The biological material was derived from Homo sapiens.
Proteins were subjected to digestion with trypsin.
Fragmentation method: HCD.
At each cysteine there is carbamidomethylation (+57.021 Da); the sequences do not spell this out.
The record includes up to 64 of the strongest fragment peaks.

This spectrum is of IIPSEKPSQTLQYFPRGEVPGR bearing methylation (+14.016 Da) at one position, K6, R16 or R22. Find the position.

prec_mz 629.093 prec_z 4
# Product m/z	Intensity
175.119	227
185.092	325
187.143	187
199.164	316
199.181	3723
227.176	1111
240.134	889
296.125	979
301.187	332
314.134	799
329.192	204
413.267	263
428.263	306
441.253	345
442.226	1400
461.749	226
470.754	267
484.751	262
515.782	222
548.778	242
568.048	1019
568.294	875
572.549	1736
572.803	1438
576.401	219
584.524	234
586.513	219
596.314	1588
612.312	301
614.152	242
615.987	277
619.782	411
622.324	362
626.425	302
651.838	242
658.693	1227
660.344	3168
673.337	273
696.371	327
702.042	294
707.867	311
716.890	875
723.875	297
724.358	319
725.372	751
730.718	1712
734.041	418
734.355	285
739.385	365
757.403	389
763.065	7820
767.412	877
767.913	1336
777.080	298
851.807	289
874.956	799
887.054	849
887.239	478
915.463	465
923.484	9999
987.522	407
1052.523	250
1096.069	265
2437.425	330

R16 is the modified position, so the peptide reads IIPSEKPSQTLQYFPR[Methyl]GEVPGR. A modification at R16 accounts for y(1) at 175.119, y(3) at 329.192 and y(4) at 428.263, whereas one at R22 does not. Localization to R16 is in line with y(11)²⁺ at 660.344, y(13)²⁺ at 767.412 and y(16)²⁺ at 923.484; localization to K6 is not.

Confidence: secure
Peaks accounted for:
923.48 → y(16)²⁺
763.07 → y(20)³⁺
199.18 → a(2)
660.34 → y(11)²⁺
572.55 → y(20)⁴⁺
730.72 → y(19)³⁺
596.31 → y(10)²⁺
572.80 → y(20)⁴⁺ 13C
442.23 → internal PSEK
767.91 → y(13)²⁺ 13C
658.69 → y(17)³⁺
227.18 → b(2)
296.13 → internal PSE-H2O
767.41 → y(13)²⁺
716.89 → y(12)²⁺
314.13 → internal PSE
874.96 → y(15)²⁺
987.52 → y(17)²⁺
441.25 → y(8)²⁺
185.09 → internal PS
428.26 → y(4)
615.99 → y(16)³⁺
651.84 → y(11)-NH3²⁺
175.12 → y(1)
329.19 → y(3)